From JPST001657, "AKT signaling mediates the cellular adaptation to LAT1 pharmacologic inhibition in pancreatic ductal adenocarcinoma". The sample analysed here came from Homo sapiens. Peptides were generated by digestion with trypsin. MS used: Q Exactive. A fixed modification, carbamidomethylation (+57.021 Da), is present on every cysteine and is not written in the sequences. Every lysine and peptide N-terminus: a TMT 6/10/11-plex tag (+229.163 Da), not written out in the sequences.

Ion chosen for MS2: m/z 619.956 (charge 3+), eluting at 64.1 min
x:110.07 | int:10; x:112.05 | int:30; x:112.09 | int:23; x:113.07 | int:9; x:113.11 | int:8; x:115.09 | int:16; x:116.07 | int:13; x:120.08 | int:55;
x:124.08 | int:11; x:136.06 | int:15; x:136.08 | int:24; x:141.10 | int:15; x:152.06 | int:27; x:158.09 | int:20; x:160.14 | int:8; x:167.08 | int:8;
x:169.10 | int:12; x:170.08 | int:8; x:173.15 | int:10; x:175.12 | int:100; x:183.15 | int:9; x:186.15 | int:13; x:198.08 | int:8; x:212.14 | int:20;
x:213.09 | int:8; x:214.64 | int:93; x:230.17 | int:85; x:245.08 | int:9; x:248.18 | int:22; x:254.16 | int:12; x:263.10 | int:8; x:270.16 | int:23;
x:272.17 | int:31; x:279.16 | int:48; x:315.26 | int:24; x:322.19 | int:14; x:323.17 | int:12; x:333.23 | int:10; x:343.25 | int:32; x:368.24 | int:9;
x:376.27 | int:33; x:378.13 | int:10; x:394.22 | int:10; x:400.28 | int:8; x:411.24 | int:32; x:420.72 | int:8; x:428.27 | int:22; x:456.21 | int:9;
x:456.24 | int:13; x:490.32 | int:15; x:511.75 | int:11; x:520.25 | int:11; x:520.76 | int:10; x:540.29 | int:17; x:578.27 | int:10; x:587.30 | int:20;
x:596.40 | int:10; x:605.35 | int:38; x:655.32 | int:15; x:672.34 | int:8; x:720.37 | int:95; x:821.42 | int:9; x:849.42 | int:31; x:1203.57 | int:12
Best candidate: LFDDEAS(ph)VDEPRR
Chance of being right: 99%
Formula: C73[13C]4H122N20[15N]O30P
Calculated mass: 1856.8509 Da
Explained intensity: 65%
Bond coverage: 9 of 12
Protein match: InaD-like protein (PATJ, Q8NI35)
Position in protein: 639-651
Protein's organism: Homo sapiens
Residues the ladder does not order: A6-V8, P11-R12
Peak labels:
  112.09 Imm-R-NH3
  120.08 Imm-F
  158.09 y1-NH3
  175.12 y1
  214.64 y3²⁺
  230.17 tag ion
  245.08 int DE
  254.16 int PR
  263.10 int FD
  270.16 y4-H2O²⁺
  279.16 y4²⁺
  315.26 a1
  343.25 b1
  378.13 int FDD
  411.24 y3-NH3
  420.72 y7-H3PO4²⁺
  428.27 y3
  456.24 y8-H3PO4²⁺
  490.32 b2
  520.76 y9-H3PO4²⁺
  540.29 y4-NH3
  578.27 y10-H3PO4²⁺
  587.30 prec-H3PO4³⁺
  605.35 b3
  655.32 y5-NH3
  672.34 y5
  720.37 b4
  821.42 a5
  849.42 b5
  1203.57 b9-H3PO4